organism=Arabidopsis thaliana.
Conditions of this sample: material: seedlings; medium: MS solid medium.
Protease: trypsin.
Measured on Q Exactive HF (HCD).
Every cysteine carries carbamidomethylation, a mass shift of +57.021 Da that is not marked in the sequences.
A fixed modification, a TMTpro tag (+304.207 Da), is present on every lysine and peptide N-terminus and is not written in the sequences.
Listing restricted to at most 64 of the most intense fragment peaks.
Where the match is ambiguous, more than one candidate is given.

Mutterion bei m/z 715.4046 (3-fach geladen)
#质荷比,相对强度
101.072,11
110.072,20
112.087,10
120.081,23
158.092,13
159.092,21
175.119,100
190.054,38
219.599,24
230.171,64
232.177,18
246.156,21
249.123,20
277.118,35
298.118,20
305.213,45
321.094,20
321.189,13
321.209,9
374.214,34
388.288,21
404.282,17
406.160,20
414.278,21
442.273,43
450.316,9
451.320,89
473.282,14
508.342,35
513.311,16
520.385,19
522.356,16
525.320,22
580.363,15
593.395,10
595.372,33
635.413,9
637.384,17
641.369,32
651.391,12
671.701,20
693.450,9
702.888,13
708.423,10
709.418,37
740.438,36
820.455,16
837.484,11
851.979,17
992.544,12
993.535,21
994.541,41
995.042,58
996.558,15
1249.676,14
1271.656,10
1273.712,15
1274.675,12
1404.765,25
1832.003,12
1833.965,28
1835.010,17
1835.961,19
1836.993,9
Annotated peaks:
451.320	y1
580.363	y2
693.450	y3
525.320	y6(2+)
1404.765	y9
702.888	y9(2+)
442.273	b1
513.311	b2
641.369	b3
321.189	b3(2+)
740.438	b4
837.484	b5
414.278	a1
101.072	immonium Q
110.072	immonium H
112.087	immonium R-17
305.213	whole tag
What it could be:
* HAQVPEEARELEK | 0.99
Modified residues: only the fixed ones
Molecular formula: C81[13C]14H156N22[15N]4O29
Precursor error: +1.7 ppm
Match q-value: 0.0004
Source protein: Chaperone protein ClpC1, chloroplastic (CLPC1, Q9FI56)
Residues: 500-512
Protein's organism: Arabidopsis thaliana